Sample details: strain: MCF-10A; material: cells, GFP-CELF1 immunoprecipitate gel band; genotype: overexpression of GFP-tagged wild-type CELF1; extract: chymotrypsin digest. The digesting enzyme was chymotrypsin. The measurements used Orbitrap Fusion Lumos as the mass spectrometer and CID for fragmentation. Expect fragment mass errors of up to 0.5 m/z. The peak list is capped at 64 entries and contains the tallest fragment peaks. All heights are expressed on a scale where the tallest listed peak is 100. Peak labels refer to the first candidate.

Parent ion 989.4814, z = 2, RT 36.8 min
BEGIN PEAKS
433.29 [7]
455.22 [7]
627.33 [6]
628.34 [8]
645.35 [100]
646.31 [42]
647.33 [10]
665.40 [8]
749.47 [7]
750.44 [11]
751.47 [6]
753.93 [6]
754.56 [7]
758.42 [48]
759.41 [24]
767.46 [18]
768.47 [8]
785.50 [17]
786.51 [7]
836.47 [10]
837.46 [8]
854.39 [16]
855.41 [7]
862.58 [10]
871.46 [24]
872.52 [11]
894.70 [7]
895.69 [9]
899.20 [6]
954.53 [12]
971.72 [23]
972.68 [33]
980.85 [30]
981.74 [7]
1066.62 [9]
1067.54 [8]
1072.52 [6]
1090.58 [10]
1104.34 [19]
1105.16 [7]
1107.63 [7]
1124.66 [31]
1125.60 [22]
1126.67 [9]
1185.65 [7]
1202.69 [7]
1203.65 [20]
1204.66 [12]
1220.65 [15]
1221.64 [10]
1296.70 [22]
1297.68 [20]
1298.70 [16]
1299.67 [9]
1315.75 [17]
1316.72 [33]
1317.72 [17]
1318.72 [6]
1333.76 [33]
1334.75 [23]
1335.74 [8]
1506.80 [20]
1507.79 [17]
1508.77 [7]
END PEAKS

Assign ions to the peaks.
433.29 [y3 +NHY], 645.35 [y5 +PD], 758.42 [y6 +L], 871.46 [y7 +L], 1124.66 [y10 +GPV], 1296.70 [y12 +GD], 1506.80 [y14 +PI], 753.93 [y14²⁺], 854.39 [b8], 1220.65 [b12], 1333.76 [b13 +L], 899.20 [b17²⁺], 627.33 [y5-H2O], 628.34 [y5-NH3], 455.22 [b4-NH3], 665.40 [b6-NH3], 836.47 [b8-H2O], 1090.58 [b11-NH3], 1202.69 [b12-H2O], 1203.65 [b12-NH3], 1315.75 [b13-H2O], 1316.72 [b13-NH3], 980.85 [precursor-H2O²⁺], 646.31 [y5 M+1], 759.41 [y6 M+1], 855.41 [b8 M+1], 872.52 [y7 M+1], 1125.60 [y10 M+1], 1204.66 [b12-NH3 M+1], 1297.68 [y12 M+1], 1317.72 [b13-NH3 M+1], 1334.75 [b13 M+1], 1507.79 [y14 M+1]

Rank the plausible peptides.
{"QQNTPIGDGPVLLPDNHY": 0.99}

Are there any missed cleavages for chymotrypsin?
Missed cleavage count: 1; located after L12.